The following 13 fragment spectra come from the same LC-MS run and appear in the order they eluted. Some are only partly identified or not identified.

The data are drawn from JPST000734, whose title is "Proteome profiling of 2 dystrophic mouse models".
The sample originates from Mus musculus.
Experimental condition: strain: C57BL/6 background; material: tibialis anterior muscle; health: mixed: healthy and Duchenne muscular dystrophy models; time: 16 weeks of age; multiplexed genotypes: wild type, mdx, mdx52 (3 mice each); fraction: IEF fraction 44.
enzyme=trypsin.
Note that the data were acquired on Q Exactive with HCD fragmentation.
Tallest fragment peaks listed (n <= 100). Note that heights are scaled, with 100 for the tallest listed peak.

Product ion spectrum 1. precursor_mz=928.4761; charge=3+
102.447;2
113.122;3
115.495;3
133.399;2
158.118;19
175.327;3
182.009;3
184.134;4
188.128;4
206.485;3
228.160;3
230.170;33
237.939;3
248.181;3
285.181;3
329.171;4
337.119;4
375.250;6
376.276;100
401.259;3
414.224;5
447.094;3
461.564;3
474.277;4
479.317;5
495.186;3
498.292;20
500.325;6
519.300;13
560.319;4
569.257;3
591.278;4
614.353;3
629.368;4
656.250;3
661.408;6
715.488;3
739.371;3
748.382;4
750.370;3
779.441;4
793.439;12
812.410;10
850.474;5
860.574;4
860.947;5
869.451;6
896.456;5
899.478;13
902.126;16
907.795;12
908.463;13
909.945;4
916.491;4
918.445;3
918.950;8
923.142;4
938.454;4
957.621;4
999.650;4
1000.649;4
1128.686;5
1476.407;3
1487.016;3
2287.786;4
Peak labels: y1 (376.28); y4 (661.41); b2 (715.49); b4 (999.65); b4^2+ (500.33); b5 (1128.69); b6^2+ (629.37); b9^2+ (812.41); b10^2+ (860.95); b11^2+ (918.45); y2-NH3 (474.28); b11-NH3^2+ (909.95); b12-NH3^2+ (938.45); cleaved tag (230.17); b4 M+1 (1000.65)
Ranked matches:
1. (tmt)-QK(tmt)QREEQAEPDGTEVADK(tmt) with a calcium ion in place of two protons (+37.947 Da); the site is not settled | strong, 90%

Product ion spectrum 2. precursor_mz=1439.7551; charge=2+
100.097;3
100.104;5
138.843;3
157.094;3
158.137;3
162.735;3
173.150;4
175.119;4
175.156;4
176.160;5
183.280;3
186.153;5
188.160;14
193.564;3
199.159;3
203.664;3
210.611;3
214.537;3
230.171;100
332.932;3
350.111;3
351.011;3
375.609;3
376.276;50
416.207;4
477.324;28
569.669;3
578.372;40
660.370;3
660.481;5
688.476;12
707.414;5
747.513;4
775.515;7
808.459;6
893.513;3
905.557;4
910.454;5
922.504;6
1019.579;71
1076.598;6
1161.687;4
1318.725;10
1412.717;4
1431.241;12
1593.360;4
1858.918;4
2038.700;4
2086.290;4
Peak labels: y1 (376.28); y2 (477.32); y3 (578.37); y4 (707.41); y5 (808.46); y6 (922.50); y12 (1412.72); y16 (1858.92); b2 (688.48); b3 (775.52); b5 (1019.58); b6 (1076.60); b8 (1318.73); a2 (660.48); a3 (747.51); cleaved tag (230.17)
Ranked matches:
1. (tmt)-TK(tmt)SEN(deam)GLEFTSSGSANTETTK(tmt) selected as M+1 | strong, 90%
PTMs: a TMT 6/10/11-plex tag on the N-terminus, a TMT 6/10/11-plex tag on K2, deamidation on N5 and a TMT 6/10/11-plex tag on K21; Intensity explained: 72%; Protein: Non-selective voltage-gated ion channel VDAC1 (Vdac1, Q60932); Species: Mus musculus

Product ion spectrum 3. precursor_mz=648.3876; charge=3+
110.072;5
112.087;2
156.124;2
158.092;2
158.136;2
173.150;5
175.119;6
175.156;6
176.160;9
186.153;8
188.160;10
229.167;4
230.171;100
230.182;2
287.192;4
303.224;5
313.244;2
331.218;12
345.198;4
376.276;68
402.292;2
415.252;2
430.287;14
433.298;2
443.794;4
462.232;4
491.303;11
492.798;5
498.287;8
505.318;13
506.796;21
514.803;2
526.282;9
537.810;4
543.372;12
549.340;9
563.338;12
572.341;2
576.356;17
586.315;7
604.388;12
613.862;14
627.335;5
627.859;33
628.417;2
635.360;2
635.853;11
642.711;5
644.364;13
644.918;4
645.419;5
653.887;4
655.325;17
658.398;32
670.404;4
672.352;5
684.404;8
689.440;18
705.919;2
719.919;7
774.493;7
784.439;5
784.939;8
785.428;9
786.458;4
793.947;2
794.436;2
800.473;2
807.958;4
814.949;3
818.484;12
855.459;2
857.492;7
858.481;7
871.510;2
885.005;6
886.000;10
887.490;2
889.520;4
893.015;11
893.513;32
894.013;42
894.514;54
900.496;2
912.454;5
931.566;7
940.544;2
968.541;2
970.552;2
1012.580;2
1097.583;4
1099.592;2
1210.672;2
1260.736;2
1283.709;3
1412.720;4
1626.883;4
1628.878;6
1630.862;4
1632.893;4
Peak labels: y1 (376.28); y2 (505.32); y3 (576.36); y4 (689.44); y5 (818.48); y6 (931.57); y7^2+ (644.92); b3 (526.28); b4 (655.33); b5 (1012.58); b5^2+ (506.80); b6^2+ (563.34); b7^2+ (627.86); b8^2+ (684.40); b9^2+ (719.92); b10^2+ (784.44); y5-H2O (800.47); a3 (498.29); a4 (627.34); precursor-NH3^3+ (642.71); cleaved tag (230.17); y7^2+ M+1 (645.42); b10^2+ M+1 (784.94)
Ranked matches:
1. (tmt)-D(-h2o)AQEK(tmt)LELAEK(tmt) | very weak, 30%

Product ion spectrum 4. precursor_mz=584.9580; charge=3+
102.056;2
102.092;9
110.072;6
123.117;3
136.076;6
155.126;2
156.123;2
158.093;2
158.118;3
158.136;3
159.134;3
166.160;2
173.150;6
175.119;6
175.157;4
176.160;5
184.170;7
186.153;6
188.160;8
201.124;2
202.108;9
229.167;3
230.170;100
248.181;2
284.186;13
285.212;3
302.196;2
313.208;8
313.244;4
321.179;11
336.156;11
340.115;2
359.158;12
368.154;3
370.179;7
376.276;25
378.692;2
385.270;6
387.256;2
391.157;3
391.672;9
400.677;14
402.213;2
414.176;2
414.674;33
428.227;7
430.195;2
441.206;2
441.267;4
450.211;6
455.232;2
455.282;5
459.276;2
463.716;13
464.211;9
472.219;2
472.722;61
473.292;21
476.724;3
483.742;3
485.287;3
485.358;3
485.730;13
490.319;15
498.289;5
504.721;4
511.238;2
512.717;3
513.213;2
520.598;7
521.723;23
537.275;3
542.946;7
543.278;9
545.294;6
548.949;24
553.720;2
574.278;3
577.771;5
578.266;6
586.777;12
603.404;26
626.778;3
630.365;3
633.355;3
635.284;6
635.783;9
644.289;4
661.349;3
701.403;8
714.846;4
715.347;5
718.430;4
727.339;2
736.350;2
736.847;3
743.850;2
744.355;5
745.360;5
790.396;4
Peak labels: y1 (376.28); y2 (490.32); y3 (603.40); y4^2+ (378.69); y5^2+ (428.23); y7^2+ (574.28); y2-NH3 (473.29); y4-NH3^2+ (370.18); y6-H2O^2+ (483.74); b2-CH4SO (441.27); imm(E) (102.06); imm(Y) (136.08); cleaved tag (230.17)
Ranked matches:
1. (tmt)-M(ox)QTYEVDLNK(tmt), carrying a calcium ion in place of two protons (+37.947 Da) at an undetermined site | weak, 40%

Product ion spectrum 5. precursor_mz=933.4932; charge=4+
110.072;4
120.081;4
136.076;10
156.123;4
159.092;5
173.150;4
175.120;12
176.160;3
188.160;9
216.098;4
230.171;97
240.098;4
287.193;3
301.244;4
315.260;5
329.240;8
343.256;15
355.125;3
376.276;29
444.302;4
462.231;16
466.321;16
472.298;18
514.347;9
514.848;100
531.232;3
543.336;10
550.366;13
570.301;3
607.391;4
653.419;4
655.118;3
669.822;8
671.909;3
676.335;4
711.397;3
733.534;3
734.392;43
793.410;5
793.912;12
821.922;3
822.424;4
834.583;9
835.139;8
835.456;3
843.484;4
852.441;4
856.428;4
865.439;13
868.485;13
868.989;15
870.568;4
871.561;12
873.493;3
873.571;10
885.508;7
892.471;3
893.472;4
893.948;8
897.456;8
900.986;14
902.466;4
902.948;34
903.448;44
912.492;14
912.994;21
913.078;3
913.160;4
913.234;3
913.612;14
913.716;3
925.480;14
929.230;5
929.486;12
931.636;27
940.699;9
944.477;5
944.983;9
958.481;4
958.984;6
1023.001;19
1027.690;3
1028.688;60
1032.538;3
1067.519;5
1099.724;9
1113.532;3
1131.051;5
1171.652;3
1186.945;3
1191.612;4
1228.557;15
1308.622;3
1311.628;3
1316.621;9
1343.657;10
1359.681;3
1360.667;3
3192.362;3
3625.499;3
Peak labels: y1 (376.28); y2 (733.53); y3 (834.58); y4 (931.64); y4^2+ (466.32); y5 (1028.69); y5^2+ (514.85); y6 (1099.72); y6^2+ (550.37); y7^2+ (607.39); y8^2+ (671.91); y11^2+ (843.48); b1 (343.26); b2 (472.30); b4 (734.39); b5 (897.46); b7 (1113.53); b8 (1228.56); b9^2+ (793.41); b10^2+ (821.92); b11^2+ (865.44); b12^2+ (958.48); b13^2+ (1023.00); b11-H2O^2+ (856.43); a1 (315.26); a2 (444.30); int SQ (216.10); int PPTK(tmt) (653.42); imm(F) (120.08); imm(Y) (136.08); imm(W) (159.09); cleaved tag (230.17); b9^2+ M+1 (793.91); b10^2+ M+1 (822.42); b12^2+ M+1 (958.98)
Ranked matches:
1. (tmt)-LEFDYSEDK(tmt)GSWESQQENAPPTK(tmt)K(tmt) selected as M+1 | very strong, 99%
PTMs: a TMT 6/10/11-plex tag on the N-terminus, a TMT 6/10/11-plex tag on K9, a TMT 6/10/11-plex tag on K23 and a TMT 6/10/11-plex tag on K24; Intensity explained: 54%; Protein: Transforming acidic coiled-coil-containing protein 2 (Tacc2, Q9JJG0); Species: Mus musculus

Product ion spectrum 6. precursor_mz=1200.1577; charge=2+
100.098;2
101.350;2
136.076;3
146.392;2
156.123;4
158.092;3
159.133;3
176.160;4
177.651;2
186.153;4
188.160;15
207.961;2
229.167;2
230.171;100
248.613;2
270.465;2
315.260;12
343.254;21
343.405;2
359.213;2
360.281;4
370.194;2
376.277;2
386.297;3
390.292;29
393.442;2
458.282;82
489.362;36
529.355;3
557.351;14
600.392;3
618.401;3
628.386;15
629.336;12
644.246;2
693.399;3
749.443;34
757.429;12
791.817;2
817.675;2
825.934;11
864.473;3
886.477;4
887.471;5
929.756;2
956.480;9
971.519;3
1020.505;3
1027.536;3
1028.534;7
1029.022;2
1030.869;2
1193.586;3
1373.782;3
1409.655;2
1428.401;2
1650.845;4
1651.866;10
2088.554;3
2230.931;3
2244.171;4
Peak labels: -
Ranked matches: no reliable match

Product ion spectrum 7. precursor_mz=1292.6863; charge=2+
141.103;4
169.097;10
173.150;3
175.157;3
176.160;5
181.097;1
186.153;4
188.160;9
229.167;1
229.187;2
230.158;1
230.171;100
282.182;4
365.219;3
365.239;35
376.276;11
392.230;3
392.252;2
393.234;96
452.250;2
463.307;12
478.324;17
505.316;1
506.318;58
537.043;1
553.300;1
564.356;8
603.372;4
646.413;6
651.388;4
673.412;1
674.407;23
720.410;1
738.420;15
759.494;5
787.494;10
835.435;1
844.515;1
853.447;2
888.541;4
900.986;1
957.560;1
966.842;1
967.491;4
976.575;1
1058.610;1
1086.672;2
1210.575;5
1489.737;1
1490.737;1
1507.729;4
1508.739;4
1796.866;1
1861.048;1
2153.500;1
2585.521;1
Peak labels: y1 (376.28); y2 (463.31); y3 (564.36); y4 (651.39); y5 (738.42); y6 (853.45); y7 (967.49); y9 (1210.58); y15 (1796.87); b1 (393.23); b2 (506.32); b3 (603.37); b4 (674.41); b5 (787.49); b6 (888.54); y5-H2O (720.41); y6-H2O (835.44); y12-H2O (1489.74); b7-H2O (957.56); b8-H2O (1058.61); a1 (365.24); a2 (478.32); a4 (646.41); a5 (759.49); int PA-CO (141.10); int PA (169.10); int LPA (282.18); cleaved tag (230.17); y12-H2O M+1 (1490.74)
Ranked matches:
1. (tmt)-YLPAITSTPTVNENDSSTSK(tmt) selected as M+1 | very strong, 99%
PTMs: a TMT 6/10/11-plex tag on the N-terminus and a TMT 6/10/11-plex tag on K20; Intensity explained: 88%; Protein: Pericentriolar material 1 protein (Pcm1, Q9R0L6); Species: Mus musculus

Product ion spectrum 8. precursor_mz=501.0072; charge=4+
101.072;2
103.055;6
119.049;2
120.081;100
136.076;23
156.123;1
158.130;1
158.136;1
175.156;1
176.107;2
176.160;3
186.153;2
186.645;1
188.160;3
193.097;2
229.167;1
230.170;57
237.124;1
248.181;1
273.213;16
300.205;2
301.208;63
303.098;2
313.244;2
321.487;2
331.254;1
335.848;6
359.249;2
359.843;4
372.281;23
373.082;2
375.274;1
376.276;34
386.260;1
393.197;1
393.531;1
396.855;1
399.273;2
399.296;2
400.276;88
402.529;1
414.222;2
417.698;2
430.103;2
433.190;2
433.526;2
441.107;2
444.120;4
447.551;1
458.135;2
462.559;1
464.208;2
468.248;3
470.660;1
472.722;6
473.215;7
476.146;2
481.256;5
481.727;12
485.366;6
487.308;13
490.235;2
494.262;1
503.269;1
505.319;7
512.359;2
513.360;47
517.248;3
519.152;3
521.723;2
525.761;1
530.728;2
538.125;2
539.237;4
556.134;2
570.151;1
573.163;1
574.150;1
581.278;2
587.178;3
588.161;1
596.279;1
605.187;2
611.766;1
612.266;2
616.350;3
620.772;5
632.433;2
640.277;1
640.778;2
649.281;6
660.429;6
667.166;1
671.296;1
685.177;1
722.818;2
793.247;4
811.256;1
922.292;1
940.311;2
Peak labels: y1 (376.28); y4^2+ (417.70); y5^2+ (481.73); y6^2+ (539.24); y7^2+ (620.77); y8^2+ (671.30); b1 (301.21); b2 (400.28); b3 (513.36); b4 (660.43); y1-NH3 (359.25); y5-H2O^2+ (472.72); y5-NH3^2+ (473.22); y6-NH3^2+ (530.73); y7-H2O^2+ (611.77); a1 (273.21); a2 (372.28); a3 (485.37); a4 (632.43); int QYQE(ca) (587.18); imm(Q) (101.07); imm(F) (120.08); imm(Y) (136.08); cleaved tag (230.17); y7-H2O^2+ M+1 (612.27)
Ranked matches:
1. (tmt)-AVLFTYDQYQEK(tmt) and a calcium ion in place of two protons (+37.947 Da), position not fixed by the fragments | strong, 90%

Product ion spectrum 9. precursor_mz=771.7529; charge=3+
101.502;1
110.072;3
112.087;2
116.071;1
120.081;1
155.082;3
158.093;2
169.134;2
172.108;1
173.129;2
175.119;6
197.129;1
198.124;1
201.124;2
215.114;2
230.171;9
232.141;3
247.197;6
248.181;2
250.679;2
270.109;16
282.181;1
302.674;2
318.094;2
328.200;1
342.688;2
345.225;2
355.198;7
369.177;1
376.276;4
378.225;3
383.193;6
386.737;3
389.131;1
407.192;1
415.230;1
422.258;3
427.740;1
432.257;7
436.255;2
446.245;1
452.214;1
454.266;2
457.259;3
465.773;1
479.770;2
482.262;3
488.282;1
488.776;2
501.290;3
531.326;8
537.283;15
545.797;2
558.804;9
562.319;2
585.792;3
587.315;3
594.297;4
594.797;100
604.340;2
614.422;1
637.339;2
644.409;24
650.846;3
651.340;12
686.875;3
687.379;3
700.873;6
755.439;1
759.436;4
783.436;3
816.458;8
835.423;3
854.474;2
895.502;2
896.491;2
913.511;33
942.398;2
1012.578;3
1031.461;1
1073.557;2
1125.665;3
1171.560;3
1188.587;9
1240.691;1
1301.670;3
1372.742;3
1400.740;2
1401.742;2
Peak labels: y1 (175.12); y2 (232.14); y3 (345.23); y4 (432.26); y5 (531.33); y6 (644.41); y7 (759.44); y8 (816.46); y9 (913.51); y9^2+ (457.26); y10 (1012.58); y11 (1125.67); y12 (1240.69); b2 (604.34); b2^2+ (302.67); b5^2+ (436.26); b6^2+ (479.77); b7 (1073.56); b7^2+ (537.28); b8 (1188.59); b8^2+ (594.80); b9 (1301.67); b9^2+ (651.34); b10 (1400.74); b10^2+ (700.87); b13^2+ (835.42); y1-NH3 (158.09); y2-NH3 (215.11); y3-NH3 (328.20); y4-NH3 (415.23); y9-H2O (895.50); y9-NH3 (896.49); b2-NH3 (587.32); b3-NH3^2+ (342.69); b4-NH3 (783.44); b5-NH3 (854.47); b5-NH3^2+ (427.74); b8-NH3 (1171.56); b8-H2O^2+ (585.79); a10 (1372.74); int PG (155.08); int PV-CO (169.13); int SI-CO (173.13); int PV (197.13); int SI (201.12); int PGD (270.11); int SDD (318.09); int PVAS (355.20); int VPGD (369.18); int PGDI (383.19); int ASDD (389.13); int PGDIV (482.26); imm(R-NH3) (112.09); cleaved tag (230.17); b10 M+1 (1401.74)
Ranked matches:
1. (tmt)-W(diox)RPVASDDIVPGDIVSIGR | strong, 90%
PTMs: a TMT 6/10/11-plex tag on the N-terminus and dioxidation on W1; Mass error: +1.8 ppm; Intensity explained: 82%; Protein: Endoplasmic reticulum transmembrane helix translocase (Atp13a1, Q9EPE9); Species: Mus musculus

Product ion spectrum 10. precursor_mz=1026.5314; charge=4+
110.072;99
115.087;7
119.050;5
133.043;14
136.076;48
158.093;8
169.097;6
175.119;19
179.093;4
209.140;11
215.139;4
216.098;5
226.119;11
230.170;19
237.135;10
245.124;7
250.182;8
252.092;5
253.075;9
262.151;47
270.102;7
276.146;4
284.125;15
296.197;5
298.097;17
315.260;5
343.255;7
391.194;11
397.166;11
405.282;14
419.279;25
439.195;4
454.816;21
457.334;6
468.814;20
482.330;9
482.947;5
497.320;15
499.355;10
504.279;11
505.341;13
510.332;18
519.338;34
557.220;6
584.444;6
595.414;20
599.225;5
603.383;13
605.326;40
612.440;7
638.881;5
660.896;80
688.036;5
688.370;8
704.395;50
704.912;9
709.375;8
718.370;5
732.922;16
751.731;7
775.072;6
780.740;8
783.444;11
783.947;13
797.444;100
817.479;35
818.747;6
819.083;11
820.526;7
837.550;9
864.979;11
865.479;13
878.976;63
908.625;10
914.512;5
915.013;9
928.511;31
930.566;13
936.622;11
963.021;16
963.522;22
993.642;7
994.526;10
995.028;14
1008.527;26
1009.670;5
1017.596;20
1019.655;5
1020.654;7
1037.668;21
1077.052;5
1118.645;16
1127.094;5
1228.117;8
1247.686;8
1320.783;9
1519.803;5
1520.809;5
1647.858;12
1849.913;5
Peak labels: y1 (175.12); y2 (262.15); y3 (391.19); y4 (504.28); y5 (605.33); y6 (704.40); y7 (817.48); y8 (930.57); y9 (1017.60); y10 (1118.65); y11 (1247.69); y12^2+ (688.37); y14 (1519.80); y16 (1647.86); y18 (1849.91); b1 (343.26); b2 (499.36); b2^2+ (250.18); b3 (612.44); b5 (837.55); b5^2+ (419.28); b6 (936.62); b6^2+ (468.81); b7 (1037.67); b7^2+ (519.34); b9^2+ (603.38); b10 (1320.78); b10^2+ (660.90); b12^2+ (732.92); b13^2+ (797.44); b14^2+ (878.98); b15^2+ (928.51); b16^2+ (1008.53); b17^2+ (1077.05); b17^3+ (718.37); b20^3+ (818.75); y1-NH3 (158.09); y2-NH3 (245.12); b2-NH3 (482.33); b3-NH3 (595.41); b5-NH3 (820.53); b7-H2O (1019.66); b7-H2O^2+ (510.33); a1 (315.26); a3 (584.44); a6 (908.63); a7 (1009.67); int PA (169.10); int HV-CO (209.14); int TI (215.14); int SQ (216.10); int PQ (226.12); int HV (237.14); int C(cam)H-CO (270.10); int PAD (284.13); int C(cam)H (298.10); int VC(cam)H (397.17); int HVSN(deam) (439.20); int PADSGE (557.22); imm(H) (110.07); imm(C(cam)) (133.04); imm(Y) (136.08); cleaved tag (230.17); b20^3+ M+1 (819.08); b7-H2O M+1 (1020.65); y14 M+1 (1520.81)
Ranked matches:
1. (tmt)-LRIPQVTPADSGEYVC(cam)HVSN(deam)GAGSQETSLIVTIESR selected as M+2 | moderate, 70%
2. (tmt)-LRIPQVTPADSGEYVC(cam)HVSNGAGSQETSLIVTIESR selected as M+3 | very weak, 20%
Deamidation and a 13C precursor both add about 1 Da.
Protein: Basement membrane-specific heparan sulfate proteoglycan core protein (Hspg2, E9PZ16); Species: Mus musculus

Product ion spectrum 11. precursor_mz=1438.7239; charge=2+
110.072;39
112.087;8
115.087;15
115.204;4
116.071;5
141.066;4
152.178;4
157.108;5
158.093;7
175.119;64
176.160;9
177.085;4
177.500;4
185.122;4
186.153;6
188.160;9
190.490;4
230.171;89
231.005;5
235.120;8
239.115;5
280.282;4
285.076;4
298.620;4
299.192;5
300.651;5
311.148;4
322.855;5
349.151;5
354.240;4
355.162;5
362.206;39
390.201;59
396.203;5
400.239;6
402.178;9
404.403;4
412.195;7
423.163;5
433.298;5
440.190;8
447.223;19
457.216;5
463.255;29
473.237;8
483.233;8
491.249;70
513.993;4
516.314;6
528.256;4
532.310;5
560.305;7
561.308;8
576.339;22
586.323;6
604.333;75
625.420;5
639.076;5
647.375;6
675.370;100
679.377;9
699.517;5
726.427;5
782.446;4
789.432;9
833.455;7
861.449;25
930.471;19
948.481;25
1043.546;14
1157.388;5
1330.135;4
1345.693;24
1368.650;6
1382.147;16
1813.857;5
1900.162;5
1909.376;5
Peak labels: y1 (175.12); y4 (516.31); y5 (679.38); y16 (1813.86); b1 (390.20); b2 (491.25); b3 (604.33); b4 (675.37); b5 (861.45); b6 (948.48); y1-H2O (157.11); y1-NH3 (158.09); b2-H2O (473.24); b3-H2O (586.32); b6-H2O (930.47); b7-H2O (1043.55); a1 (362.21); a2 (463.26); a3 (576.34); a4 (647.38); a5 (833.46); int TH (239.12); int PQE (355.16); int THY (402.18); imm(H) (110.07); imm(R-NH3) (112.09); cleaved tag (230.17)
Ranked matches:
1. (tmt)-C(cam)TLAWSLPQEDGGAEITHYIVER selected as M+2 | strong, 90%
PTMs: a TMT 6/10/11-plex tag on the N-terminus and carbamidomethylation on C1; Intensity explained: 70%; Protein: Titin (Ttn, A2ASS6); Species: Mus musculus

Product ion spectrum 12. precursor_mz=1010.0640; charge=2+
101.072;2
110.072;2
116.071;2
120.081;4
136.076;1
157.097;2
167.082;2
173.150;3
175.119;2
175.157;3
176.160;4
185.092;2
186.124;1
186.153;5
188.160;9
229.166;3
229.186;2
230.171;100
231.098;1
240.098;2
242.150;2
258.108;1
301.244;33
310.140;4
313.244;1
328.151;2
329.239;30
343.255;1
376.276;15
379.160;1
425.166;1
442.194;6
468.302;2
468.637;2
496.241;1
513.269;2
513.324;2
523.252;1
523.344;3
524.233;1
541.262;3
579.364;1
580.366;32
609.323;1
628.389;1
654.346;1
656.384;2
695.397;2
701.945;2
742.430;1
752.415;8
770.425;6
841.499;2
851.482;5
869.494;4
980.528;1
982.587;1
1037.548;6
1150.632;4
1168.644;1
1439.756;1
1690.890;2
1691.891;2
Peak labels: y1 (376.28); y2 (523.34); y3 (580.37); y4 (695.40); y5 (752.42); y6 (851.48); y7 (980.53); y8 (1037.55); y9 (1150.63); y14 (1690.89); b1 (329.24); b3 (513.32); b4 (656.38); b5 (770.43); b6 (869.49); b7 (982.59); b9 (1168.64); b12 (1439.76); a1 (301.24); a4 (628.39); a5 (742.43); a6 (841.50); int VG (157.10); int PS-H2O (167.08); int PS (185.09); int SE(me) (231.10); int E(me)N-H2O (240.10); int E(me)N (258.11); int PSE(me)-H2O (310.14); int PSE(me) (328.15); int PSE(me)N (442.19); int PSE(me)NV (541.26); int PSE(me)NVL (654.35); imm(F) (120.08); cleaved tag (230.17); y14 M+1 (1691.89)
Ranked matches:
1. (tmt)-VPSE(me)NVLGEVGDGFK(tmt) | strong, 90%
PTMs: a TMT 6/10/11-plex tag on the N-terminus, methylation on E4 and a TMT 6/10/11-plex tag on K15; Mass error: +2.2 ppm; Intensity explained: 83%; Protein: Very long-chain specific acyl-CoA dehydrogenase, mitochondrial (Acadvl, P50544); Species: Mus musculus

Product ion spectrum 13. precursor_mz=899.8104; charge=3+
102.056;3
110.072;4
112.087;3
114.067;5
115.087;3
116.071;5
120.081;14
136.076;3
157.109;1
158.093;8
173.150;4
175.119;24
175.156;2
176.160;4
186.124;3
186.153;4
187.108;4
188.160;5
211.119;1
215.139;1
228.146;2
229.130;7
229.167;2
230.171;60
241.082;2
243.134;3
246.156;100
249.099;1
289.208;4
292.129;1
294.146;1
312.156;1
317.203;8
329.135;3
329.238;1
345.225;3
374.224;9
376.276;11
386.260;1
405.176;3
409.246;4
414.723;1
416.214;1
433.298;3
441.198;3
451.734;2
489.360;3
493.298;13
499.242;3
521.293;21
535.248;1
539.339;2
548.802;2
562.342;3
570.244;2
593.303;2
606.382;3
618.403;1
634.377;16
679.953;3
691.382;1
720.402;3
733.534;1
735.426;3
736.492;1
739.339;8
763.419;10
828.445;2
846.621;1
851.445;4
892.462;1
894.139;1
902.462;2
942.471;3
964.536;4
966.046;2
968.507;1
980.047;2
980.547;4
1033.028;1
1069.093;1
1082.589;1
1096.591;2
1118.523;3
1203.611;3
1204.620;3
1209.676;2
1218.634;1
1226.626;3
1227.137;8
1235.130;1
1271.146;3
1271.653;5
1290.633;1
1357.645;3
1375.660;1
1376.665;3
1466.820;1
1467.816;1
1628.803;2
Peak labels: y1 (175.12); y2 (246.16); y5 (535.25); y7 (739.34); y8 (1096.59); y8^2+ (548.80); y9 (1209.68); y12 (1466.82); b1 (317.20); b2 (374.22); b3 (521.29); b4 (634.38); b5 (763.42); b6 (892.46); b8 (1118.52); b11 (1375.66); b14^2+ (980.05); y1-H2O (157.11); y1-NH3 (158.09); y2-H2O (228.15); y2-NH3 (229.13); b11-H2O (1357.65); a1 (289.21); a3 (493.30); a4 (606.38); a5 (735.43); precursor-NH3^3+ (894.14); int IE-CO (215.14); int IE (243.13); int GFS (292.13); imm(E) (102.06); imm(R-NH3) (112.09); imm(F) (120.08); cleaved tag (230.17); b14^2+ M+1 (980.55); y12 M+1 (1467.82)
Ranked matches:
1. (tmt)-SGFIEED(-h2o)ELGSILK(tmt)GFSSDAR | moderate, 80%
2. (tmt)-SGFIEEDE(-h2o)LGSILK(tmt)GFSSDAR | very weak, 10%
Too few site-determining ions to place the modification firmly.
Protein: Parvalbumin alpha (Pvalb, P32848); Species: Mus musculus